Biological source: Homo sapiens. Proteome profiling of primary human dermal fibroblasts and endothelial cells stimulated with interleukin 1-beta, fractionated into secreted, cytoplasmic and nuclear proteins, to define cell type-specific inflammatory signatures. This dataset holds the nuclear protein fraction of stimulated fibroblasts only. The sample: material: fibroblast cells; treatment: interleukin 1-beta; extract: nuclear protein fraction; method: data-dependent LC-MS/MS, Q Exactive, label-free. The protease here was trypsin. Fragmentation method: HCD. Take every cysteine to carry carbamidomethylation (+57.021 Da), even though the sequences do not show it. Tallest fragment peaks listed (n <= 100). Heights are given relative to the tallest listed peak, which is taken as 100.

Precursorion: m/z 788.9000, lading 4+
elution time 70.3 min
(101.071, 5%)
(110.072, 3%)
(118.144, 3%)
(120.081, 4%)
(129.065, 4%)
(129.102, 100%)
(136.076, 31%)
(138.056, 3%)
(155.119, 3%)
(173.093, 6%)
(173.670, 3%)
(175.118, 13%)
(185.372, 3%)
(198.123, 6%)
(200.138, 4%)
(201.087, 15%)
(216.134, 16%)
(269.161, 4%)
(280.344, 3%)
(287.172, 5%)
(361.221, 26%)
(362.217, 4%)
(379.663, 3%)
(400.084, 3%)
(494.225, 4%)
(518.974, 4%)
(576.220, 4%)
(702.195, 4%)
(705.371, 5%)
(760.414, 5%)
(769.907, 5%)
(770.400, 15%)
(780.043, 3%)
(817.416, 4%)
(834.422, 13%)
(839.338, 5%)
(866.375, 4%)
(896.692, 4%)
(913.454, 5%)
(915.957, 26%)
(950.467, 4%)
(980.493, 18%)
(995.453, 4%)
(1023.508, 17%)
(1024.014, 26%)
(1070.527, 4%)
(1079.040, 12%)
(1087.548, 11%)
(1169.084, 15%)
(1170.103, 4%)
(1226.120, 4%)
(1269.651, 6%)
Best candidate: SKAEAESLYQSKYEELQITAGRHGDSVR (confidence 90%)
Calculated monoisotopic mass: 3151.5534 Da
Precursor error: +5.5 ppm
Backbone bonds with an ion: 12 of 27
Protein match: Keratin, type II cytoskeletal 1 (KRT1, P04264)
Neutral mass: 3151.571 Da
Order not fixed by the main ion series: S1-K2, E4-S7, S11-K12, L16-D25, S26-V27
Matched peaks: 101.071 = immonium Q, 110.072 = immonium H, 129.065 = internal AG, 136.076 = immonium Y, 173.093 = internal TA, 175.118 = y1, 198.123 = b2-H2O, 200.138 = internal KA, 201.087 = internal AE, 216.134 = b2, 269.161 = b3-H2O, 287.172 = b3, 361.221 = y3, 705.371 = y13 2+, 769.907 = y14 2+, 817.416 = y21 3+, 834.422 = y15 2+, 915.957 = y16 2+, 1023.508 = y18 2+, 1024.014 = y18 2+ M+1, 1079.040 = y19-NH3 2+, 1087.548 = y19 2+, 1169.084 = y20 2+